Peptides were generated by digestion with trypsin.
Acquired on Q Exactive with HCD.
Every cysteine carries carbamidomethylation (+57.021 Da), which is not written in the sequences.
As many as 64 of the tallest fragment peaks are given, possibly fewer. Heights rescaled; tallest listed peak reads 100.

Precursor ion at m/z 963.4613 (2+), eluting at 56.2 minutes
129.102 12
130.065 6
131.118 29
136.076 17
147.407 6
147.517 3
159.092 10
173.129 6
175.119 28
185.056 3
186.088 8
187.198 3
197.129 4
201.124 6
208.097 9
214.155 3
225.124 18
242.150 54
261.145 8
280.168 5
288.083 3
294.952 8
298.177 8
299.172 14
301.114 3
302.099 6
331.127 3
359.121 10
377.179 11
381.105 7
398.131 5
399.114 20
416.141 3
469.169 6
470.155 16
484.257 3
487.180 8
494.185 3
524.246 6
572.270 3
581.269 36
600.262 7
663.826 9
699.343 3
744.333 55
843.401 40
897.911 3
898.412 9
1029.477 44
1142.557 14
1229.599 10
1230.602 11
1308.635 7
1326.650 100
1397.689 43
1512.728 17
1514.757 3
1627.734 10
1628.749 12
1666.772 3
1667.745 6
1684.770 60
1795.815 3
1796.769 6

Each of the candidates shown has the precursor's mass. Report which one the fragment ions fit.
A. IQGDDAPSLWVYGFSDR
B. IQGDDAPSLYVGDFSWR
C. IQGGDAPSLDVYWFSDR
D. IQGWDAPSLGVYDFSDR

Answer A: IQGDDAPSLWVYGFSDR. Matches among the b and y ions: 19 for A, 14 for B, 7 for C and 9 for D.

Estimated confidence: 0.99
Interpreted peaks:
1326.650: y11
1684.770: y15
744.333: y6
242.150: b2
1029.477: y8
1397.689: y12
843.401: y7
581.269: y5
175.119: y1
225.124: b2-NH3
136.076: imm(Y)
1512.728: y13
299.172: b3
1142.557: y9
1628.749: y14 M+1
377.179: y3
1230.602: y10 M+1
159.092: imm(W)
359.121: internal GDDA
1229.599: y10
1627.734: y14
663.826: y11²⁺
186.088: internal QG
298.177: internal PSL
1308.635: y11-H2O
600.262: b6
173.129: internal SL-CO
1667.745: y15-NH3
524.246: y4
302.099: internal DDA
201.124: internal SL
280.168: internal PSL-H2O
416.141: internal QGDD
301.114: internal QGD
572.270: a6
288.083: internal GDD
897.911: y16-H2O²⁺
699.343: y12²⁺
484.257: internal PSLW
214.155: a2